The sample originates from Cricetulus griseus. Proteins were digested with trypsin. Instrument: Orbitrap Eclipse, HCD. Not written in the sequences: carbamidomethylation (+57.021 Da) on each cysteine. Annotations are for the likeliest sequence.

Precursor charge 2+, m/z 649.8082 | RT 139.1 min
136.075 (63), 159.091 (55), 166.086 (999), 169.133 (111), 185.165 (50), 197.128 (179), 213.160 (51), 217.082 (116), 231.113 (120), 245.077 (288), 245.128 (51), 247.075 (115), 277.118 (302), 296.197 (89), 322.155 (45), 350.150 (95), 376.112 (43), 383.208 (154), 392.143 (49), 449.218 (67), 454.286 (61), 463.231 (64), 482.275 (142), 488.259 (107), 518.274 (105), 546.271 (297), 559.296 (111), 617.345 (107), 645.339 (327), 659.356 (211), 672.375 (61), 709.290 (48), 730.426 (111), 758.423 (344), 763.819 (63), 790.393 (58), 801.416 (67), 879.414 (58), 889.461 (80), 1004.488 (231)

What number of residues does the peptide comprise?
Residues: 10.

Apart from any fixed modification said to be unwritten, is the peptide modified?
No, nothing to report.

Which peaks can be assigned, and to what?
y1 +F = 166.086; b2 +VP = 197.128; b3 +V = 296.197; b4 +W = 482.275; b5 +Y = 645.339; b6 +I = 758.423; b7 +M = 889.461; b8 +D = 1004.488; y2-18 = 277.118; y3-18 = 392.143; a2 = 169.133; a5 = 617.345; a6 = 730.426; internal DE-28 = 217.082; internal DE = 245.077; internal MD = 247.075; internal WY-28 = 322.155; internal WY = 350.150; internal PVW = 383.208; internal VWY = 449.218; internal WYI = 463.231; internal PVWY = 546.271; internal PVWYI = 659.356; internal PVWYIM = 790.393; Imm-Y = 136.075; Imm-W = 159.091

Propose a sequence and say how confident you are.
- VPVWYIMDEF, 0.99

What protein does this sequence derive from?
Tubulin tyrosine ligase-like family, member 12 (Ttll12, G3HXU0), residues 199 to 208.

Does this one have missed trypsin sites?
No missed sites.